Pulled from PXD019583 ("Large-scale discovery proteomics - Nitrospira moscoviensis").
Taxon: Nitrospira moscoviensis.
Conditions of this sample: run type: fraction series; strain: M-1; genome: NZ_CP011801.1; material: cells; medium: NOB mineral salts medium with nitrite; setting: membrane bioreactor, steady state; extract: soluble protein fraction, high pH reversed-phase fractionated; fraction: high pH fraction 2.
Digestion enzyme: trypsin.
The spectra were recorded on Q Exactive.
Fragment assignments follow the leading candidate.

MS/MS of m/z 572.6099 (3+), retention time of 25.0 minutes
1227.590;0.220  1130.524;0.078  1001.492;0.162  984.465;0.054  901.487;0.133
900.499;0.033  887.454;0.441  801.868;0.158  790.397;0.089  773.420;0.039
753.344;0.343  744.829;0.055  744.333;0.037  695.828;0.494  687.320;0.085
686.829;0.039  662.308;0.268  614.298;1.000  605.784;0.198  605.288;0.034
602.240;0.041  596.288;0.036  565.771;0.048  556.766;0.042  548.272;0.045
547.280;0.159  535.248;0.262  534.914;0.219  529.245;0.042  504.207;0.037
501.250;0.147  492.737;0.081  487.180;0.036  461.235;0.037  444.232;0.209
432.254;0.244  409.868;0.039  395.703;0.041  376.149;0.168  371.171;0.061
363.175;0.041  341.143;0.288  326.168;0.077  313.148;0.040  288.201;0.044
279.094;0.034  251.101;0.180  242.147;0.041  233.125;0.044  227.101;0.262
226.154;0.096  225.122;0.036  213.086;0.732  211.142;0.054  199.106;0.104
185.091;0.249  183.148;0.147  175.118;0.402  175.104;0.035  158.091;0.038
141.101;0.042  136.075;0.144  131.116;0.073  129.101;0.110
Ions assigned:
- 136.075: Y immonium
- 158.091: y1-NH3+
- 175.118: y1+
- 183.148: a2+
- 185.091: internal PD-CO
- 199.106: internal PE-CO
- 211.142: b2+
- 213.086: internal PD
- 226.154: internal PK
- 227.101: internal PE
- 251.101: internal DY-CO
- 279.094: internal DY
- 326.168: b3+
- 341.143: internal PEN
- 376.149: internal PDY
- 395.703: y6++
- 432.254: y3+
- 444.232: y7++
- 492.737: y8-NH3++
- 501.250: y8++
- 504.207: internal YPEN
- 534.914: y13+++
- 535.248: y13+++ M+1
- 547.280: y4+
- 556.766: y9-H2O++
- 565.771: y9++
- 602.240: internal PDYPE
- 605.288: y10-H2O++
- 605.784: y10-NH3++
- 614.298: y10++
- 662.308: y5+
- 686.829: y11-H2O++
- 687.320: y11-NH3++
- 695.828: y11++
- 744.333: y12-H2O++
- 744.829: y12-NH3++
- 753.344: y12++
- 790.397: y6+
- 801.868: y13++
- 887.454: y7+
- 984.465: y8-NH3+
- 1001.492: y8+
- 1130.524: y9+
- 1227.590: y10+
Possible peptides:
1) LPDYPENPKDDKER (prob. 99%)
Precursor mass error: -4.9 ppm; Share of listed intensity explained: 89%; Source protein: Isocitrate dehydrogenase [NADP] (idh, A0A0K2G8E9); Protein positions: 108-121; Measured neutral mass: 1714.808 Da; Stretches of unproven order: K12-E13